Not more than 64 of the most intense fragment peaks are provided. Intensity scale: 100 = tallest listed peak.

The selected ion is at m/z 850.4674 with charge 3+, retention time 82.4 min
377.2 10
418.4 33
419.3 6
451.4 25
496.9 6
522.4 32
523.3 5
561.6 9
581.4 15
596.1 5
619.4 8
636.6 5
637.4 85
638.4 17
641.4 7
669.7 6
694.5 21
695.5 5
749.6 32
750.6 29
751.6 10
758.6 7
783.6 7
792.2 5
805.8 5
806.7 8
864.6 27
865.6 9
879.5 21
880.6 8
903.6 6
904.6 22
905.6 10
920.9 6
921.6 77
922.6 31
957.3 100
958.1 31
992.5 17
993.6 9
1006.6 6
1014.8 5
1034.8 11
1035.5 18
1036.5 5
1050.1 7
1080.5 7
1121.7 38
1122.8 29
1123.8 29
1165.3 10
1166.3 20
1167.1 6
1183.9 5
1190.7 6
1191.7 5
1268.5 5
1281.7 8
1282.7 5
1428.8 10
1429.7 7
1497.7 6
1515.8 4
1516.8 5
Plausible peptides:
1. [+304.2054]-IYLGQLEC[+57.0215]FSLGNLDAK[+304.2054] - 0.99
Modified residues: an iTRAQ 8-plex tag on the N-terminus, carbamidomethylation on C8 and an iTRAQ 8-plex tag on K17 | Explained intensity: 71% | Backbone bonds with an ion: 13 of 16 | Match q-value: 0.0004 | Source protein: GDP-mannose 4,6 dehydratase (Gmds, F7FFK9) | Residues whose order the peaks leave open: G4-Q5, E7-C8, N13-L14
Marked peaks:
m/z 957.3: b14++
m/z 637.4: y3+
m/z 921.6: y6+
m/z 1121.7: y8+ or b7+
m/z 418.4: b1+
m/z 749.6: b10-H2O++
m/z 522.4: y2+
m/z 922.6: y6+ M+1
m/z 864.6: y5+
m/z 451.4: y1+
m/z 904.6: y6-NH3+
m/z 879.5: b5+
m/z 694.5: b3+
m/z 992.5: b6+
m/z 638.4: y3+ M+1
m/z 581.4: b2+
m/z 1034.8: y7+
m/z 1428.8: y10+ or b9+
m/z 905.6: y6-NH3+ M+1
m/z 865.6: y5+ M+1
m/z 561.6: y8++
m/z 993.6: b6+ M+1
m/z 1281.7: b8+
m/z 880.6: b5+ M+1
m/z 619.4: y3-H2O+
m/z 1050.1: b16++
m/z 758.6: b10++
m/z 641.4: b8++
m/z 419.3: b1+ M+1
m/z 903.6: y6-H2O+
m/z 523.3: y2+ M+1
m/z 1282.7: b8+ M+1
m/z 1516.8: b10+ M+1
m/z 695.5: b3+ M+1
m/z 1515.8: b10+

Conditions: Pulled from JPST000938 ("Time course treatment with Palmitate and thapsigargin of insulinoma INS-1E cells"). Material from Rattus rattus was analysed. Recorded for this sample: material: INS-1E insulinoma cells; strain: INS-1E. Proteins were subjected to digestion with trypsin. These are CID spectra acquired on LTQ Orbitrap Velos. MS2 resolution: low (0.5 m/z tolerance).